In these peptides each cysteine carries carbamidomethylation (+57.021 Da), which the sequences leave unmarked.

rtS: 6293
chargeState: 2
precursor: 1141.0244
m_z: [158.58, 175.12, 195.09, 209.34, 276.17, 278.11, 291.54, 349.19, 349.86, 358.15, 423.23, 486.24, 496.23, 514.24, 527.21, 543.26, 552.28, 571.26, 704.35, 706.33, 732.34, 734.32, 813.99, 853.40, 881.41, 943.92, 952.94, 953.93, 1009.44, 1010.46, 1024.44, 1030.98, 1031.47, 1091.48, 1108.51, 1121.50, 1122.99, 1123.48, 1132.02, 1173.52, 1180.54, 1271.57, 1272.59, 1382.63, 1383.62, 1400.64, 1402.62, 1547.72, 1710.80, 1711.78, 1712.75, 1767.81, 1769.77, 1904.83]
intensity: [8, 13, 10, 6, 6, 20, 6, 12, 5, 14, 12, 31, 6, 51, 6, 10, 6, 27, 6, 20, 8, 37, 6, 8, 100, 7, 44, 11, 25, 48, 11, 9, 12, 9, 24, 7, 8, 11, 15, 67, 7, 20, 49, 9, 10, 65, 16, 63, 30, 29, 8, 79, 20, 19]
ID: GYGVHGYFQVYEPMTEFTR - almost certain, 99%
PTMs: none
Calculated monoisotopic mass: 2280.0310 Da
Precursor mass error: +1.4 ppm
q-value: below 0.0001
Species: Bacillus atrophaeus
Matched peaks:
y1 175.12
internal-HG 195.09
y2 276.17
b3 278.11
internal-HGY 358.15
y3 423.23
b5-H2O 496.23
b5 514.24
y4 552.28
b6 571.26
a7 706.33
b7 734.32
a8 853.40
b8 881.41
y15-H2O^2 943.92
y15^2 952.94
b9 1009.44
y8 1010.46
y17^2 1030.98
b10-NH3 1091.48
b10 1108.51
precursor-H2O^2 1132.02
y9 1173.52
b11 1271.57
y10 1272.59
b12-H2O 1382.63
b12-NH3 1383.62
b12 1400.64
y12 1547.72
y13 1710.80
b15-H2O 1711.78
b15-NH3 1712.75
y14 1767.81
y15 1904.83

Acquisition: Organism of origin: Bacillus atrophaeus ATCC 9372. Experimental condition: strain: ATCC 9372; material: spores; extract: SDS-PAGE single band, trypsin digest. The proteins were cleaved with trypsin. The spectra were recorded on Q Exactive HF.